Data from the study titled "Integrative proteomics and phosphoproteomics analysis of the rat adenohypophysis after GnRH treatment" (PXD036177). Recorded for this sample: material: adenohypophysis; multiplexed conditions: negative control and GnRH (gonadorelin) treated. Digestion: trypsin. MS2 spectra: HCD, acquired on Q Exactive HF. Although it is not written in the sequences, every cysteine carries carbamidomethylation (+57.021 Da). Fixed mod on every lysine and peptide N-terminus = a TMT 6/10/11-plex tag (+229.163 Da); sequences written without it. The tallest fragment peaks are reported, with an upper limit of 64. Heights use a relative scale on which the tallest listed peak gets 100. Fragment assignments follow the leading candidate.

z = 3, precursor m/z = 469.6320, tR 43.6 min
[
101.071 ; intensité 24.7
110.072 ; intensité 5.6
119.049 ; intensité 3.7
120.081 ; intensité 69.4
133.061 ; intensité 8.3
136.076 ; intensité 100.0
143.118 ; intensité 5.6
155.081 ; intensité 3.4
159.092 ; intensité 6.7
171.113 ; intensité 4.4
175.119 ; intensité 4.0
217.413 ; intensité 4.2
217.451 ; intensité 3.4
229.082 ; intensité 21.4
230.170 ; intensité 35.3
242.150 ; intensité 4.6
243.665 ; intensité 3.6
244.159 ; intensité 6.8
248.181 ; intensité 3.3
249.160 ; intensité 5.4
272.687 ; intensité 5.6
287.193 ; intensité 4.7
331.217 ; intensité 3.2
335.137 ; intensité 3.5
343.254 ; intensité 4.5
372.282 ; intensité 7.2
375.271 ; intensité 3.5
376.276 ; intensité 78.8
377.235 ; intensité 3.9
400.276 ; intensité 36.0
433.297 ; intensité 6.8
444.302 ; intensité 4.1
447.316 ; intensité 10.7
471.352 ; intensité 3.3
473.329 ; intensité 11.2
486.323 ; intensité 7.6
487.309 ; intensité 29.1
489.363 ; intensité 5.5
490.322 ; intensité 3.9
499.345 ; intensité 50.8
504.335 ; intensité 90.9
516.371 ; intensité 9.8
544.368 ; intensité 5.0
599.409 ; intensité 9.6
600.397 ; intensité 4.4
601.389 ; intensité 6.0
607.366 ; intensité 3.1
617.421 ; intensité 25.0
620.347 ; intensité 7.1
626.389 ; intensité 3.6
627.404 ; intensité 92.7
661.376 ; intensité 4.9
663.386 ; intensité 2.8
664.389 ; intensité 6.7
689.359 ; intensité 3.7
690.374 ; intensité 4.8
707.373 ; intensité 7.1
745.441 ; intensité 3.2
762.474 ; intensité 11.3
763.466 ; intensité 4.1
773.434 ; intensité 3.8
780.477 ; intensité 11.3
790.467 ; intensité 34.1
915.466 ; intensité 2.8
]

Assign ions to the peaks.
101.071 = imm Q, 136.076 = imm Y, 230.170 = cleaved tag, 242.150 = int(LQ), 244.159 = y2-NH3++, 287.193 = b1, 372.282 = a2, 376.276 = y1, 400.276 = b2, 471.352 = a3, 486.323 = y2-H2O, 487.309 = y2-NH3, 499.345 = b3, 504.335 = y2, 599.409 = y3-H2O, 600.397 = y3-NH3, 617.421 = y3, 627.404 = b4, 762.474 = y4-H2O, 773.434 = b5-NH3, 780.477 = y4, 790.467 = b5

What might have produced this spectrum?
GIVQYLQK (almost certain, 99%)

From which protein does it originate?
Endoplasmic reticulum aminopeptidase 1 (Erap1, Q9JJ22), residues 449 to 456.

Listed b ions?
b1, b2, b3, b4 and b5.

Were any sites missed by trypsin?
Missed cleavages: none.